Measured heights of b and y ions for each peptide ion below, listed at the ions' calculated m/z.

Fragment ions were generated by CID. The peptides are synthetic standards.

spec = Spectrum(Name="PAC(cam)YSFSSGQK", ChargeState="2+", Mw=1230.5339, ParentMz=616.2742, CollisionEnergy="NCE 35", peaks=[(1063.451, 100, "y9"), (903.421, 80, "y8"), (740.357, 59, "y7"), (329.128, 37, "b3"), (1134.488, 28, "y10"), (532.229, 27, "y9^2"), (653.325, 26, "y6"), (419.225, 22, "y4"), (506.257, 22, "y5"), (492.191, 14, "b4"), (579.223, 13, "b5"), (1085.436, 7, "b10"), (726.292, 6, "b6"), (332.193, 5, "y3"), (567.748, 5, "y10^2"), (813.324, 5, "b7"), (900.356, 3, "b8"), (957.377, 2, "b9")])

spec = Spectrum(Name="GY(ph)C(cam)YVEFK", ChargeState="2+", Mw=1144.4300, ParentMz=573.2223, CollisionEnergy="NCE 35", peaks=[(845.386, 100, "y6"), (423.224, 80, "y3"), (723.221, 67, "b5"), (685.356, 61, "y5"), (294.181, 57, "y2"), (522.292, 55, "y4"), (301.058, 41, "b2"), (852.263, 41, "b6"), (461.089, 37, "b3"), (999.332, 29, "b7"), (624.152, 20, "b4"), (544.712, 18, "y7^2"), (343.181, 5, "y5^2"), (261.650, 2, "y4^2")])

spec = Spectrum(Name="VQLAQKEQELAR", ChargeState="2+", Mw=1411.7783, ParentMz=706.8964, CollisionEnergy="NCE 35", peaks=[(593.333, 100, "y10^2"), (745.384, 75, "y6"), (873.479, 67, "y7"), (1072.575, 66, "y9"), (1001.537, 50, "y8"), (1185.659, 50, "y10"), (616.341, 40, "y5"), (228.134, 23, "b2"), (341.218, 23, "b3"), (536.791, 16, "y9^2"), (359.240, 14, "y3"), (488.283, 14, "y4"), (797.452, 12, "b7"), (412.255, 10, "b4"), (657.362, 10, "y11^2"), (1054.553, 10, "b9"), (540.314, 8, "b5"), (246.156, 5, "y2"), (584.322, 5, "b10^2"), (668.409, 5, "b6"), (925.510, 5, "b8"), (1167.637, 5, "b10"), (1238.674, 5, "b11"), (501.272, 3, "y8^2"), (527.780, 1, "b9^2")])

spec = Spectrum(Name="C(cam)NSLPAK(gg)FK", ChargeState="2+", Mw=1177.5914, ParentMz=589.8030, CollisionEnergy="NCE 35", peaks=[(704.409, 100, "y5"), (572.250, 34, "b5"), (904.525, 15, "y7"), (362.113, 14, "b3"), (885.425, 14, "b7"), (475.197, 13, "b4"), (275.081, 11, "b2"), (536.319, 11, "y3"), (817.493, 10, "y6"), (294.181, 9, "y2"), (443.216, 9, "b7^2"), (1032.493, 8, "b8"), (516.750, 5, "b8^2"), (607.356, 5, "y4"), (509.788, 3, "y8^2"), (352.708, 2, "y5^2"), (304.182, 1, "y4^2"), (409.250, 1, "y6^2"), (643.287, 1, "b6")])

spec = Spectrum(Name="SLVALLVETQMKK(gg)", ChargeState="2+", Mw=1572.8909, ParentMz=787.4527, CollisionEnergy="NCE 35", peaks=[(977.508, 100, "y7"), (878.440, 83, "y6"), (749.397, 62, "y5"), (1090.593, 62, "y8"), (637.860, 35, "y10^2"), (597.397, 34, "b6"), (696.465, 29, "b7"), (520.291, 27, "y3"), (1313.750, 23, "b12"), (484.313, 22, "b5"), (1185.655, 21, "b11"), (389.251, 19, "y2"), (648.350, 18, "y4"), (1203.677, 16, "y9"), (261.156, 15, "y1"), (687.395, 15, "y11^2"), (926.556, 15, "b9"), (371.229, 12, "b4"), (1274.714, 12, "y10"), (300.192, 10, "b3"), (825.508, 10, "b8"), (1054.614, 10, "b10"), (602.342, 4, "y9^2"), (657.378, 4, "b12^2"), (545.800, 3, "y8^2"), (489.258, 2, "y7^2"), (1373.782, 1, "y11")])

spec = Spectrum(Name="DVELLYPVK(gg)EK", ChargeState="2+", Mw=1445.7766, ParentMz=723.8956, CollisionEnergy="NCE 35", peaks=[(877.478, 100, "y6"), (714.414, 74, "y5"), (457.229, 34, "b4"), (570.313, 34, "b5"), (990.562, 30, "y7"), (344.145, 18, "b3"), (616.848, 10, "y9^2"), (733.377, 9, "b6"), (1103.646, 8, "y8"), (552.327, 6, "y8^2"), (617.362, 5, "y4"), (215.103, 4, "b2"), (439.243, 4, "y6^2"), (518.293, 4, "y3"), (1232.688, 2, "y9"), (1171.636, 1, "b9"), (1300.678, 1, "b10")])

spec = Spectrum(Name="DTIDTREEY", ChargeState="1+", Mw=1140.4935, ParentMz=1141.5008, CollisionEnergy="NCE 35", peaks=[(697.315, 100, "y5"), (1026.474, 59, "y8"), (960.427, 15, "b8"), (702.342, 3, "b6"), (812.342, 3, "y6"), (831.384, 3, "b7"), (596.267, 2, "y4"), (925.426, 2, "y7")])